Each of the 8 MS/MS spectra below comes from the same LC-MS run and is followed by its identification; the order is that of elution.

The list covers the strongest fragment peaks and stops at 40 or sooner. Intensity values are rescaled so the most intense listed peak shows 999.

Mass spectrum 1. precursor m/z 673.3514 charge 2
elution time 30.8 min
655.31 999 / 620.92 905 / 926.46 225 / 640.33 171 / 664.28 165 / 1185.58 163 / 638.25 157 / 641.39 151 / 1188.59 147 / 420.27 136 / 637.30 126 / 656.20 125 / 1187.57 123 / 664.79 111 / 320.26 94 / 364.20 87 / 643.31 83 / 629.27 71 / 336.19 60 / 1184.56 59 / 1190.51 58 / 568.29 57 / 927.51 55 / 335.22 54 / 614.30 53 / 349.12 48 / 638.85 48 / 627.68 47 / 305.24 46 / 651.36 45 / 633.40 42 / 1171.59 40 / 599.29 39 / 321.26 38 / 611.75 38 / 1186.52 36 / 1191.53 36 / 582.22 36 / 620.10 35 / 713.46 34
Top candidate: [+304.2071]-DGHVAQC[+57.0215]VR
Confidence: 90%
Ions assigned:
mz,ion
633.40,y5
926.46,y8
420.27,b1
614.30,b3
713.46,b4
1171.59,b8
664.28,parent-H2O++
927.51,y8 M+1

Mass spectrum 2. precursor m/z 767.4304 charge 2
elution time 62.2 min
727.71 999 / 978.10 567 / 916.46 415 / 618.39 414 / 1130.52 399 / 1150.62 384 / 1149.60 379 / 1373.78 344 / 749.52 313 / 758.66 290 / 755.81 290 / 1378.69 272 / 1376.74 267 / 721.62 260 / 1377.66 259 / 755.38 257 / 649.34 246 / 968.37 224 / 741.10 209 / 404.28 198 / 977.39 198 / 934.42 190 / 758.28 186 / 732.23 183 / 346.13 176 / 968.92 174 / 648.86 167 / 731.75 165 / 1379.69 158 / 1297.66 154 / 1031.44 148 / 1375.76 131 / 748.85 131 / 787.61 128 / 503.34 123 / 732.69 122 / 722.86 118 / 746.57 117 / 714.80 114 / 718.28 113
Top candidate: [+304.2071]-VVDEATAGAALGR
Confidence: 90%
Ions assigned:
mz,ion
787.61,y9
916.46,y10
1031.44,y11
1130.52,y12
404.28,b1
503.34,b2
618.39,b3
758.66,parent-H2O++

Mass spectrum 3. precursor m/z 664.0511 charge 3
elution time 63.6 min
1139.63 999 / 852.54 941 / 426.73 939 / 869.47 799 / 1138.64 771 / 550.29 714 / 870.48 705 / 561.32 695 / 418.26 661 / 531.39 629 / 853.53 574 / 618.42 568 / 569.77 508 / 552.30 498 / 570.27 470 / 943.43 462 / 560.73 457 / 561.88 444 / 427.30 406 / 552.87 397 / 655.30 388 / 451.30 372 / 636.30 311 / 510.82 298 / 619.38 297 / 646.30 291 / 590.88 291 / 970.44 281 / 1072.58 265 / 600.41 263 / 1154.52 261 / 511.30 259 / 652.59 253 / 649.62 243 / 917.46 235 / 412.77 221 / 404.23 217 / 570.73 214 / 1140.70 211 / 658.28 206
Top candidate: [+304.2071]-VLTPHPATPDAVVGGVR
Confidence: 90%
Ions assigned:
mz,ion
869.47,y9
970.44,y10
1138.64,y12
569.77,y12++
404.23,b1
618.42,b3
852.54,b5
510.82,b7++
561.32,b8++
600.41,b3-H2O
619.38,b3 M+1
853.53,b5 M+1

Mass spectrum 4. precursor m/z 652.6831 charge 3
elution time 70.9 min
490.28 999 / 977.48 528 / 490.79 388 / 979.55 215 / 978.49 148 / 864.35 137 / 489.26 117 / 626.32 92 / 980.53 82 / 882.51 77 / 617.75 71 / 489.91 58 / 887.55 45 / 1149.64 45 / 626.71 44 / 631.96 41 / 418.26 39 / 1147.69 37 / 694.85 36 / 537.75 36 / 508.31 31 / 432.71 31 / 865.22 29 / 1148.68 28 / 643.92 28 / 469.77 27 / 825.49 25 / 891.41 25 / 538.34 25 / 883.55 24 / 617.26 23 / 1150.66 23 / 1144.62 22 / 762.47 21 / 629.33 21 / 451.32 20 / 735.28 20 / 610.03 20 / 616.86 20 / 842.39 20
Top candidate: [+304.2071]-EEGDELPPGVNQLVR
Confidence: 90%
Ions assigned:
mz,ion
629.33,y5
882.51,y8
979.55,y9
490.28,y9++
735.28,b4
864.35,b5
977.48,b6
489.26,b6++
865.22,b5 M+1
883.55,y8 M+1
978.49,b6 M+1
980.53,y9 M+1

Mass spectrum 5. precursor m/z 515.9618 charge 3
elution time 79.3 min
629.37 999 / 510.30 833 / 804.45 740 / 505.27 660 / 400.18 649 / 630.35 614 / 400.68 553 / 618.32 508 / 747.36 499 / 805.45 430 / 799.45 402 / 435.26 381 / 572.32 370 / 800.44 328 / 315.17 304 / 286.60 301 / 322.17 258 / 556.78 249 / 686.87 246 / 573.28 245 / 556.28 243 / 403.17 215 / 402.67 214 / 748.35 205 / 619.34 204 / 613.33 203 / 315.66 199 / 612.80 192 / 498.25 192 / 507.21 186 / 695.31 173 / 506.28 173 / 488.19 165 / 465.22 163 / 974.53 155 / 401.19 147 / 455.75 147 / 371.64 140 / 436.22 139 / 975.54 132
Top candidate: [+304.2071]-AELEGLGHIFR
Confidence: 99%
Ions assigned:
mz,ion
322.17,y2
435.26,y3
572.32,y4
629.37,y5
315.17,y5++
371.64,y6++
799.45,y7
400.18,y7++
465.22,y8++
505.27,b2
618.32,b3
747.36,b4
804.45,b5
403.17,b5++
974.53,b7
556.78,b8++
613.33,b9++
686.87,b10++
455.75,y8-H2O++
510.30,parent-H2O+++
436.22,y3 M+1
506.28,b2 M+1
619.34,b3 M+1
748.35,b4 M+1
805.45,b5 M+1

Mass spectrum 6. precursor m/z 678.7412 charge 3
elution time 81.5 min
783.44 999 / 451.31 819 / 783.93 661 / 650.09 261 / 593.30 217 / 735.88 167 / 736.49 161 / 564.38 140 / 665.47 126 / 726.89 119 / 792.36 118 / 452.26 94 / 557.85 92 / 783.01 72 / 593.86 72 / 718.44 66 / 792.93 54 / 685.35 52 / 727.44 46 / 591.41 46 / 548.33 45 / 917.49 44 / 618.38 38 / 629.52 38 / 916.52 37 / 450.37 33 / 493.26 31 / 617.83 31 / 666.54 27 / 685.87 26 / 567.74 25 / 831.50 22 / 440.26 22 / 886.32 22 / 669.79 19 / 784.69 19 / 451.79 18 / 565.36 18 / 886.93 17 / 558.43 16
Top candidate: [+304.2071]-LPAAEQAEAIATIK[+304.2071]
Confidence: 90%
Ions assigned:
mz,ion
451.31,y1
564.38,y2
665.47,y3
736.49,y4
493.26,b7++
557.85,b8++
593.30,b9++
650.09,b10++
685.35,b11++
735.88,b12++
792.36,b13++
718.44,y4-H2O
831.50,y5-H2O
726.89,b12-H2O++
783.44,b13-H2O++
565.36,y2 M+1
666.54,y3 M+1

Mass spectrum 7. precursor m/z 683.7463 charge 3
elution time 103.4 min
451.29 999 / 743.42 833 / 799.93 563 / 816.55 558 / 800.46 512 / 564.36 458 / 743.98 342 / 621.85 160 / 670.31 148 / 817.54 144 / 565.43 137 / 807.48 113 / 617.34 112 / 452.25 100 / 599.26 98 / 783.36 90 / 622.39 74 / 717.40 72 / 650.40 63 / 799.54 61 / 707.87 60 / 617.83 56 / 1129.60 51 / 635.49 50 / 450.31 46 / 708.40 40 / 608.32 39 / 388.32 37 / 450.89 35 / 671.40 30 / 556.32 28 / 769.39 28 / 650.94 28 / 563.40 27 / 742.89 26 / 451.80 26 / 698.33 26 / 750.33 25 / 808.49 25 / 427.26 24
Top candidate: [+304.2071]-LWIVPSEIGDALK[+304.2071]
Confidence: 99%
Ions assigned:
mz,ion
451.29,y1
564.36,y2
635.49,y3
750.33,y4
807.48,y5
617.34,y9++
717.40,b3
1129.60,b7
621.85,b8++
650.40,b9++
707.87,b10++
743.42,b11++
799.93,b12++
608.32,y9-H2O++
556.32,b7-H2O++
816.55,b4 or y12++
808.49,y5 M+1

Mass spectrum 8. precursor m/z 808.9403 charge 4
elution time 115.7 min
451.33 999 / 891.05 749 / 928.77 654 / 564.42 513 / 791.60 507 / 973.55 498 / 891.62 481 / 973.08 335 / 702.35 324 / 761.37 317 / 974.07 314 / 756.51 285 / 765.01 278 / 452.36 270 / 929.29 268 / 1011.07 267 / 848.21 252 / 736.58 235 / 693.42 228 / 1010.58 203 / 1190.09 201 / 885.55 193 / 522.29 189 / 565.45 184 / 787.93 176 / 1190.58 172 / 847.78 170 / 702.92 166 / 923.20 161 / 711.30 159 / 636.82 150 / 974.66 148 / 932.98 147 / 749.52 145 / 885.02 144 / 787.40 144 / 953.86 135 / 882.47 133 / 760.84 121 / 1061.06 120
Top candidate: [+304.2071]-AAQVGC[+57.0215]MLATLVIETVGTQEYELK[+304.2071]
Confidence: 90%
Ions assigned:
mz,ion
451.33,y1
564.42,y2
693.42,y3
736.58,y10++
891.62,b6
1061.06,b18++
923.20,b15-H2O++
452.36,y1 M+1
565.45,y2 M+1

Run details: Origin (species): Streptomyces formicae. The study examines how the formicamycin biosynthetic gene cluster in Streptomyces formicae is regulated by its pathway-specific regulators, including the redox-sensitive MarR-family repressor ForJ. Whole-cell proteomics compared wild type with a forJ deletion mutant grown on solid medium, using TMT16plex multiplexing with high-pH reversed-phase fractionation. Biomass from SFM agar (5 days, cellophane) lysed in SDS, chloroform/methanol precipitation, trypsin digestion in SDC, TMT16plex labelling, pooled, high-pH reversed-phase fractionation, LC-MS/MS on Orbitrap Eclipse. Experimental condition: material: whole-cell biomass; medium: SFM agar; time: 5 days growth. The digestion used trypsin. MS instrument: Orbitrap Eclipse | fragmentation: CID. Fragment masses are of low resolution, good to about 0.5 m/z.